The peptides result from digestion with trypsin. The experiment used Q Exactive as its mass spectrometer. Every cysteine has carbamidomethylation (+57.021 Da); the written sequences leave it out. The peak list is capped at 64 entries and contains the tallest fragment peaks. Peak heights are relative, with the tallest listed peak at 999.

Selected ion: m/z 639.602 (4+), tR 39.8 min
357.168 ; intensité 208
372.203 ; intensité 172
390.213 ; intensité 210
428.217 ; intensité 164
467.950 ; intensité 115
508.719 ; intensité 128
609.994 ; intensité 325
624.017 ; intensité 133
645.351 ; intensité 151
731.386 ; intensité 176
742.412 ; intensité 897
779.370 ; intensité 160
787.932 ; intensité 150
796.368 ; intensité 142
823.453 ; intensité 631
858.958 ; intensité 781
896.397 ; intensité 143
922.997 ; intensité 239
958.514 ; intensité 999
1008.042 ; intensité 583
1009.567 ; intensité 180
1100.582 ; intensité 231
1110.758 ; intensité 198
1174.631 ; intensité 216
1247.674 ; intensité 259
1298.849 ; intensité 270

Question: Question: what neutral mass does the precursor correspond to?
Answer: Mass (neutral) 2554.379 Da, computed as (m/z − 1.00728) × 4.

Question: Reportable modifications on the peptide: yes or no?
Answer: Negative.

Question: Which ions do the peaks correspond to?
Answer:
ion	m/z
b5+	428.217
y6+	645.351
y13++	731.386
y7+	742.412
y14++	787.932
y15++	823.453
y16++	858.958
y17++	922.997
y18++	958.514
y19++	1008.042
y10+	1100.582
y11+	1247.674

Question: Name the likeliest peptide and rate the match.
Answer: ALDAGIVAQAALDVFTKEPPAKDSK
Confidence in the match: firm, 99%

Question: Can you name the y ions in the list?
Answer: y6, y7, y10, y11, y13, y14, y15, y16, y17, y18 and y19.

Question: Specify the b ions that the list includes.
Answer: b5.

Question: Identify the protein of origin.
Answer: D-3-phosphoglycerate dehydrogenase 1, chloroplastic (PGDH1, O49485), residues 303 to 327.

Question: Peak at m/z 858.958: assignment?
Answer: m/z 858.958, ion y16++, the last 16 residues (AALDVFTKEPPAKDSK), charge 2+.